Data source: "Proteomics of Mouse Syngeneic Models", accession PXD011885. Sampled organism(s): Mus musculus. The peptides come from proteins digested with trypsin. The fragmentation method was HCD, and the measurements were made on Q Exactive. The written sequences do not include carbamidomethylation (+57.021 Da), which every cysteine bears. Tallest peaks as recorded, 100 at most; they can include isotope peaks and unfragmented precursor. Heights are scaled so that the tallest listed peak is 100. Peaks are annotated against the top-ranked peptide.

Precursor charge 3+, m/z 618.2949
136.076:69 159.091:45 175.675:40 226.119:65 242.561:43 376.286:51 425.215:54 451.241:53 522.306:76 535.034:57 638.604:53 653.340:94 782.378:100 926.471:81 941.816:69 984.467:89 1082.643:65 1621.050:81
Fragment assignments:
136.076 → immonium Y
425.215 → int PQAQ
522.306 → y4
653.340 → y5
782.378 → y6
984.467 → y8
First choice: SDPQAQLEAMEMYLAR, probability 90%
PTMs: none
Elemental formula: C78H125N21O27S2
Precursor error: +7.2 ppm
Matched intensity: 41%
Backbone bonds with an ion: 4 of 15
Protein: Folylpolyglutamate synthase, mitochondrial (Fpgs, P48760)
Precursor neutral mass: 1851.863 Da
Stretches of unproven order: S1-E8, A9-M10, Y13-R16